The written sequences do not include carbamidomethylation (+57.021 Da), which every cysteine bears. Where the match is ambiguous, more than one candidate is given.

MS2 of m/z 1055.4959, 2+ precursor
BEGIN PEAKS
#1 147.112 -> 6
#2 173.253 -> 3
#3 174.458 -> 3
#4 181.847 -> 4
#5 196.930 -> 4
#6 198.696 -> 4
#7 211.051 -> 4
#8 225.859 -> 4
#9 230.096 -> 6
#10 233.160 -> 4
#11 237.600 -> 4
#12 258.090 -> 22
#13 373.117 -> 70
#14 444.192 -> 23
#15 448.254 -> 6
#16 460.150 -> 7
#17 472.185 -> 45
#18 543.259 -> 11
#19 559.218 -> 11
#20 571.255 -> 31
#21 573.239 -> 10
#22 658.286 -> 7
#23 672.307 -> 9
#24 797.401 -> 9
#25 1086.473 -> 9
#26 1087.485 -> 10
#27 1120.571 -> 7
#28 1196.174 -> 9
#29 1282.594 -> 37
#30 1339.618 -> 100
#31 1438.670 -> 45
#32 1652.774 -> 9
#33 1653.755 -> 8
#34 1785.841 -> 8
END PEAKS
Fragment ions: 147.112 (y1 +K), 797.401 (y7), 1086.473 (y9 +CE), 1282.594 (y11 +PV), 1339.618 (y12 +G), 1438.670 (y13 +V), 1652.774 (y15 +DV), 573.239 (b5), 672.307 (b6 +V), 230.096 (int. PC-28), 258.090 (int. PC), 373.117 (int. PCD), 460.150 (int. SPCD), 472.185 (int. PCDV), 571.255 (int. PCDVV), 1087.485 (y9 M+1)
First choice: ISPCDVVGPVCESSDTFLK
Confidence in the match: probable
Theoretical neutral mass: 2108.9758 Da
Mass error: +0.7 ppm
Share of listed intensity explained: 78%
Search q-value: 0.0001
Order taken from the database: I1-C4, P9-V10, C11-E12, S13-L18

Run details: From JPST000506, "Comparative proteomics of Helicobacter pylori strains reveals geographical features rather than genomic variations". The sample: organism: Helicobacter pylori. For digestion, trypsin was used.